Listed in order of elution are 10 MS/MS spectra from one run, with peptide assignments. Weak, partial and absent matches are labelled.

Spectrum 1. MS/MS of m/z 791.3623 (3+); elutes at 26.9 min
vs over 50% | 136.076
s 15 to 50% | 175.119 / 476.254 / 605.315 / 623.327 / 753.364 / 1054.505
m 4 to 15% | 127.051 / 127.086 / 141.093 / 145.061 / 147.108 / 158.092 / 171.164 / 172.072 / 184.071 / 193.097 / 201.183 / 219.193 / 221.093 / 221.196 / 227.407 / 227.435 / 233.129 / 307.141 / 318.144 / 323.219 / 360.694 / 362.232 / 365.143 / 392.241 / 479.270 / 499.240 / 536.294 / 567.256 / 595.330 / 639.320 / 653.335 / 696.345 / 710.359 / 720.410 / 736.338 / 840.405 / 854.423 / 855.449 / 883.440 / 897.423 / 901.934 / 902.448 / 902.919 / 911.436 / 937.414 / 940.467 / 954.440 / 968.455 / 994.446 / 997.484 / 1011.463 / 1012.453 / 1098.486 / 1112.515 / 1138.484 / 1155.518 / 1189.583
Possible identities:
1) (itraq8)-SSGSPYGGGYGSGGGSGGYGSR(cit)R (prob. 0.90)
Modifications: an iTRAQ 8-plex tag on the N-terminus and citrullination on R22
Formula: C91[13C]7H146N31[15N]O37
Error: -3.4 ppm
Backbone bonds with an ion: 19 of 22
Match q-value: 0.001
Fragment annotation:
175.119: y1
476.254: y4
639.320: y5
696.345: y6
753.364: y7
840.405: y8
897.423: y9
954.440: y10
1011.463: y11
1098.486: y12
1155.518: y13
392.241: b1
479.270: b2
536.294: b3
623.327: b4
883.440: b6
940.467: b7
997.484: b8
1054.505: b9
158.092: y1-17
736.338: y7-17
937.414: y10-17
994.446: y11-17
1138.484: y13-17
605.315: b4-18
595.330: a4
855.449: a6
127.051: SG-18 internal
145.061: SG internal
172.072: GGG internal
193.097: YG-28 internal
221.093: YG internal
318.144: PYG internal
365.143: GYGS internal
136.076: immonium Y

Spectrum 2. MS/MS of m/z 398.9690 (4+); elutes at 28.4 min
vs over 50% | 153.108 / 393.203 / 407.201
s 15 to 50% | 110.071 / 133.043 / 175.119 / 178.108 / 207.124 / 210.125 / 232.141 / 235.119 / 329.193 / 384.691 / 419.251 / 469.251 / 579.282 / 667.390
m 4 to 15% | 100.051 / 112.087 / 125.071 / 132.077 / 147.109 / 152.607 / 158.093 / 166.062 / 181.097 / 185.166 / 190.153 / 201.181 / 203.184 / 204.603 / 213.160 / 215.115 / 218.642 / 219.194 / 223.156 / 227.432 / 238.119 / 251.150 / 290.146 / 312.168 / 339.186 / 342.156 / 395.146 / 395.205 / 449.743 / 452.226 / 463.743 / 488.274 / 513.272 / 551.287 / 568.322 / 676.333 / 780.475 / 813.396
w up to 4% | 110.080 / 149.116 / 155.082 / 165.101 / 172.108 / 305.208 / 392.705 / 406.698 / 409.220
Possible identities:
1) (itraq8)-NC(cam)PHIVVGT(-h2o)PGR (prob. 0.90)
Modifications: an iTRAQ 8-plex tag on the N-terminus, carbamidomethylation on C2 and dehydration on T9
Formula: C62[13C]7H113N22[15N]O18S
Error: -5.7 ppm
Backbone bonds with an ion: 10 of 11
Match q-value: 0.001
Fragment annotation:
175.119: y1
232.141: y2
329.193: y3
165.101: y3^2+
469.251: y5
568.322: y6
667.390: y7
780.475: y8
419.251: b1
579.282: b2
676.333: b3
813.396: b4
407.201: b4^2+
463.743: b5^2+
513.272: b6^2+
158.093: y1-17
215.115: y2-17
312.168: y3-17
395.205: y4-17
452.226: y5-17
551.287: a2
155.082: PG internal
181.097: T(-h2o)P internal
185.166: IV-28 internal
207.124: PH-28 internal
213.160: IV internal
223.156: HI-28 internal
235.119: PH internal
238.119: GT(-h2o)P internal
251.150: HI internal
395.146: C(cam)PH internal
110.071: immonium H
112.087: immonium R-17
133.043: immonium C(cam)

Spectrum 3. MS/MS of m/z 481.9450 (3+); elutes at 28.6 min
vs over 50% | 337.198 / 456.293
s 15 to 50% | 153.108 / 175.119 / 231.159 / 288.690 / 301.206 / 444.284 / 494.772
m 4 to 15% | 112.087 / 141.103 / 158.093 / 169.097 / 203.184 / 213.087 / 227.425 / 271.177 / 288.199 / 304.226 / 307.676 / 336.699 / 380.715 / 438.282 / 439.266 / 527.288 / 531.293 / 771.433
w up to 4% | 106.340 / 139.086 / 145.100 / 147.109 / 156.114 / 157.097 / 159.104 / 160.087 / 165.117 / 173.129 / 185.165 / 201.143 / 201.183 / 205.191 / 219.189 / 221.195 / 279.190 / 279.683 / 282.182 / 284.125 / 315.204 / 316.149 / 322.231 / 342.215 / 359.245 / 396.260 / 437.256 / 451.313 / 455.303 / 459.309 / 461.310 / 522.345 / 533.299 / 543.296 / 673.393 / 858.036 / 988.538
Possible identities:
1) (itraq8)-RPDSLDPALR (prob. 0.99)
Modifications: an iTRAQ 8-plex tag on the N-terminus
Formula: C55[13C]7H106N19[15N]O19
Error: -1.1 ppm
Backbone bonds with an ion: 9 of 9
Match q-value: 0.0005
Fragment annotation:
175.119: y1
288.199: y2
359.245: y3
456.293: y4
771.433: y7
461.310: b1
231.159: b1^2+
279.683: b2^2+
673.393: b3
337.198: b3^2+
380.715: b4^2+
437.256: b5^2+
988.538: b6
494.772: b6^2+
543.296: b7^2+
158.093: y1-17
271.177: y2-17
342.215: y3-17
438.282: y4-18
439.266: y4-17
141.103: PA-28 internal
169.097: PA internal
213.087: PD internal
282.182: PAL internal
284.125: DPA internal
316.149: DSL internal
112.087: immonium R-17

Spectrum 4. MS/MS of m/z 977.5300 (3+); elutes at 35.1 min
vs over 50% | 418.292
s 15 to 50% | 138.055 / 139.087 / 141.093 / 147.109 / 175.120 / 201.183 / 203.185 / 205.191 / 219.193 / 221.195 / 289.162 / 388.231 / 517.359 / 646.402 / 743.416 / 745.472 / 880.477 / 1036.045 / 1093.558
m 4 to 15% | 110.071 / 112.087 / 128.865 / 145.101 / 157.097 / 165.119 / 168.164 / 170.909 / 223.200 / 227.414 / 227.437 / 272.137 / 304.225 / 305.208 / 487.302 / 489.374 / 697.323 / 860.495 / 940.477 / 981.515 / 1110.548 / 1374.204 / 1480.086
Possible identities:
1) (itraq8)-LVEVN(deam)GENVEK(itraq8)ETHQQVVNR (prob. 0.90)
Modifications: an iTRAQ 8-plex tag on the N-terminus, deamidation on N5 and an iTRAQ 8-plex tag on K11
Formula: C111[13C]14H208N36[15N]2O42
Error: -1.3 ppm
Backbone bonds with an ion: 13 of 19
Protein: Na(+)/H(+) exchange regulatory cofactor NHE-RF1 (NHERF1, A0A8C2S455)
Protein positions: 59-78
Fragment annotation:
175.120: y1
289.162: y2
388.231: y3
487.302: y4
743.416: y6
880.477: y7
981.515: y8
1110.548: y9
1036.045: y15^2+
1093.558: y16^2+
418.292: b1
517.359: b2
646.402: b3
745.472: b4
860.495: b5
272.137: y2-17
489.374: a2
110.071: immonium H
112.087: immonium R-17

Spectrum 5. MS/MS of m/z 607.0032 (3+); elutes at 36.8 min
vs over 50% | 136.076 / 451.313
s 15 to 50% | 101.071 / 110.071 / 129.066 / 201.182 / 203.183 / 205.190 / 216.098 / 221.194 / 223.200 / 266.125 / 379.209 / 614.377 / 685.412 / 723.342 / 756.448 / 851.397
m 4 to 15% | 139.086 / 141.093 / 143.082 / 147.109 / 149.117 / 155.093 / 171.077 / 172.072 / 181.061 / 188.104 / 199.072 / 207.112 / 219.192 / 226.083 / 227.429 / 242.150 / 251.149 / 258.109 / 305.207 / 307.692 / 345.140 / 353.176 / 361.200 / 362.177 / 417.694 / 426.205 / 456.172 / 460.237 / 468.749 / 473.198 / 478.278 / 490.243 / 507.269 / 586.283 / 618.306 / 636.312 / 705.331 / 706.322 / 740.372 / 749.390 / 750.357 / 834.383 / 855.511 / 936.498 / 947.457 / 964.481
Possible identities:
1) TNEQIHQLVAAYK(itraq8) (prob. 0.99)
Modifications: an iTRAQ 8-plex tag on K13
Formula: C74[13C]7H131N22[15N]O24
Error: -3.6 ppm
Backbone bonds with an ion: 11 of 12
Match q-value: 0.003
Fragment annotation:
451.313: y1
614.377: y2
307.692: y2^2+
685.412: y3
756.448: y4
855.511: y5
216.098: b2
345.140: b3
473.198: b4
586.283: b5
723.342: b6
362.177: b6^2+
851.397: b7
426.205: b7^2+
964.481: b8
199.072: b2-17
456.172: b4-17
705.331: b6-18
706.322: b6-17
834.383: b7-17
417.694: b7-17^2+
947.457: b8-17
188.104: a2
143.082: AA internal
242.150: QI internal
251.149: IH internal
258.109: EQ internal
266.125: HQ internal
379.209: QIH internal
478.278: HQLV internal
507.269: QIHQ internal
101.071: immonium Q
110.071: immonium H
136.076: immonium Y

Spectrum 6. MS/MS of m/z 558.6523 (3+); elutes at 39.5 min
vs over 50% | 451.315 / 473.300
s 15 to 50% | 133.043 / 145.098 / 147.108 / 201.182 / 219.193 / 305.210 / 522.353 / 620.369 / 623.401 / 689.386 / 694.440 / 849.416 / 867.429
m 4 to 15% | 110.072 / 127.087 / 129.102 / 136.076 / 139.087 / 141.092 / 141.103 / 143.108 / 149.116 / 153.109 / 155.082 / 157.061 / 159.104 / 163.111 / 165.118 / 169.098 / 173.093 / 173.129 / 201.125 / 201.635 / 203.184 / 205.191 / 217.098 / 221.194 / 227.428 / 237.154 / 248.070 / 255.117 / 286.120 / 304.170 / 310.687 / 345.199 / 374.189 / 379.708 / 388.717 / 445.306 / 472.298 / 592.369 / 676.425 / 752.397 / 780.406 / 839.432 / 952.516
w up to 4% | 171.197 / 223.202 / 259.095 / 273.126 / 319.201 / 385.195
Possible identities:
1) (itraq8)-PAFC(cam)SLATAK(itraq8) (prob. 0.99)
Modifications: an iTRAQ 8-plex tag on the N-terminus, carbamidomethylation on C4 and an iTRAQ 8-plex tag on K10
Formula: C61[13C]14H124N18[15N]2O20S
Error: -4.8 ppm
Backbone bonds with an ion: 8 of 9
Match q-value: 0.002
Fragment annotation:
451.315: y1
522.353: y2
623.401: y3
694.440: y4
473.300: b2
620.369: b3
780.406: b4
867.429: b5
676.425: y4-18
849.416: b5-18
445.306: a2
592.369: a3
839.432: a5
145.098: AT-28 internal
155.082: AT-18 internal
173.093: AT internal
173.129: SL-28 internal
201.125: SL internal
248.070: C(cam)S internal
133.043: immonium C(cam)
305.210: cleaved tag

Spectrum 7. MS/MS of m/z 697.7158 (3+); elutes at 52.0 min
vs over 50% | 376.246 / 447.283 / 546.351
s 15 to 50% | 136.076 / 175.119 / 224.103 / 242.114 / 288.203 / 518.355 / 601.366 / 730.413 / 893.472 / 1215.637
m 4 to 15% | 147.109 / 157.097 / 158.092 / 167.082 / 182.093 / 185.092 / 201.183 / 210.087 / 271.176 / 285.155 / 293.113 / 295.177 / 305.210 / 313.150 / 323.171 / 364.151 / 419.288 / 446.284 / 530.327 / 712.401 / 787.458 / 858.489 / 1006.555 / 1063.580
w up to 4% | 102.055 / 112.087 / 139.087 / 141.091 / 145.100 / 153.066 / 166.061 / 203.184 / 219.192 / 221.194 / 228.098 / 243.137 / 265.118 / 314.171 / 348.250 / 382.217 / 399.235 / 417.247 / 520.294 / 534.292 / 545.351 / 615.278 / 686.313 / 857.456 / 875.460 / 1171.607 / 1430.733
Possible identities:
1) (itraq8)-AAVPSGAST(-h2o)GIYEALELR (prob. 0.50)
2) (itraq8)-AAVPSGAS(-h2o)TGIYEALELR (prob. 0.35)
The fragments leave the site open.
Fragment annotation for the first candidate:
175.119: y1
288.203: y2
417.247: y3
530.327: y4
601.366: y5
730.413: y6
893.472: y7
1006.555: y8
1063.580: y9
376.246: b1
447.283: b2
546.351: b3
787.458: b6
858.489: b7
158.092: y1-17
271.176: y2-17
399.235: y3-18
712.401: y6-18
875.460: y7-18
1215.637: y11-18
1430.733: y14-18
348.250: a1
419.288: a2
518.355: a3
157.097: PS-28 internal
167.082: PS-18 internal
185.092: PS internal
210.087: ST(-h2o)G-18 internal
224.103: PSG-18 internal
228.098: ST(-h2o)G internal
242.114: PSG internal
265.118: YE-28 internal
293.113: YE internal
313.150: PSGA internal
314.171: EAL internal
364.151: YEA internal
102.055: immonium E
112.087: immonium R-17
136.076: immonium Y
305.210: cleaved tag

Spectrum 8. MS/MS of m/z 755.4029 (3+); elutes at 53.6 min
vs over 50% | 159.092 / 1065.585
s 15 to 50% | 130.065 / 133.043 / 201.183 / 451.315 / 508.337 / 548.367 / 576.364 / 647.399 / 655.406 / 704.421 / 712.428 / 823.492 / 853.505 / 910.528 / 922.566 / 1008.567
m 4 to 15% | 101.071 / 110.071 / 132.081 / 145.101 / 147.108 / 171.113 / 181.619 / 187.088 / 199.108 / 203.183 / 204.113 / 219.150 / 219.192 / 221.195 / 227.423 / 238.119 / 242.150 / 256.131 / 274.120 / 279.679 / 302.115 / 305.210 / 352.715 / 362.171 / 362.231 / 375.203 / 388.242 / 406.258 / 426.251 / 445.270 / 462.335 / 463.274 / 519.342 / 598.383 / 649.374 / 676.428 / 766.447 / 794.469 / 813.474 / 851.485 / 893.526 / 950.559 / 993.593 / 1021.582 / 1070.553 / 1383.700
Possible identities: no reliable match

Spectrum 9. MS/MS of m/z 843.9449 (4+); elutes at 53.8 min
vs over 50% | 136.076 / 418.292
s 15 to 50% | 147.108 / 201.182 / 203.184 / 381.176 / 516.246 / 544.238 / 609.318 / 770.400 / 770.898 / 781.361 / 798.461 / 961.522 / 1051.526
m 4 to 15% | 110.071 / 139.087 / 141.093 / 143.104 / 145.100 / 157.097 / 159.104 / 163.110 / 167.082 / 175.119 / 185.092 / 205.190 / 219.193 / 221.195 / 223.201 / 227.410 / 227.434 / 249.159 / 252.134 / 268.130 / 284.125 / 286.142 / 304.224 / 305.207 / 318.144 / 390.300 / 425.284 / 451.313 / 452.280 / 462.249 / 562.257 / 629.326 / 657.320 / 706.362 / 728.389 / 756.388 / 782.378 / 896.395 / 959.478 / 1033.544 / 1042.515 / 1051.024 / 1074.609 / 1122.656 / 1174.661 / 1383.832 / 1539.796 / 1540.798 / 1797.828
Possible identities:
1) (itraq8)-LPPGEYIVVPSTFEPNK(itraq8)DGDFC(pam)IR (prob. 0.40)
Fragment annotation:
175.119: y1
462.249: y3
609.318: y4
781.361: y6
896.395: y7
1539.796: y10
770.400: y10^2+
1051.024: y15^2+
418.292: b1
798.461: b5
961.522: b6
1074.609: b7
1042.515: y15-17^2+
390.300: a1
157.097: PS-28 internal
167.082: PS-18 internal
185.092: PS internal
252.134: PPG internal
268.130: PST-18 internal
284.125: PGE internal
286.142: PST internal
381.176: PPGE internal
544.238: PPGEY internal
657.320: PPGEYI internal
136.076: immonium Y
770.898: y10^2+ isotope
1051.526: y15^2+ isotope
1540.798: y10 isotope

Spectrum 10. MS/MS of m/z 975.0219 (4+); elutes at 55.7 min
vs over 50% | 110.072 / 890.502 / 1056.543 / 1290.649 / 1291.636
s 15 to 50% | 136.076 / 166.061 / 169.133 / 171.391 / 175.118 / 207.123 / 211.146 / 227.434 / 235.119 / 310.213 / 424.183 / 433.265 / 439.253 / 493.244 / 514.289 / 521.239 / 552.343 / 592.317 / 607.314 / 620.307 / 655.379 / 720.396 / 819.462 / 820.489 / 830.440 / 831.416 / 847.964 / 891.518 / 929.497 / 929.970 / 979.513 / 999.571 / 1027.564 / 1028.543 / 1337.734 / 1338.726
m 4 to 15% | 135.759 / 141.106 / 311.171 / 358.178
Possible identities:
1) (itraq8)-QC(pam)LVAHPVNPPYYVPLVELVPHPETAPATVDR (prob. 0.40)
Fragment annotation:
175.118: y1
830.440: y8
1056.543: y10
1290.649: y12
433.265: b1
607.314: b2
720.396: b3
819.462: b4
890.502: b5
1027.564: b6
514.289: b6^2+
1337.734: b9
847.964: b12^2+
929.497: b13^2+
999.571: a6
207.123: HP-28 internal
211.146: PL internal
235.119: HP internal
310.213: VPL internal
311.171: PVN internal
358.178: PPY internal
439.253: PLVE internal
521.239: PPYY internal
552.343: PLVEL internal
620.307: PPYYV internal
110.072: immonium H
136.076: immonium Y
1338.726: b9 isotope

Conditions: The analysed material came from Capra hircus. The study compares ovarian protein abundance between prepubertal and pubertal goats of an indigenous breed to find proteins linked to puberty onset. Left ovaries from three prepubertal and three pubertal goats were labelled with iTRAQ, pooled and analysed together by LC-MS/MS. Conditions of this sample: strain: Anhui white goat; material: ovary; itraq mix: prepubertal and pubertal ovaries. For digestion, trypsin was used. Acquired on Q Exactive HF.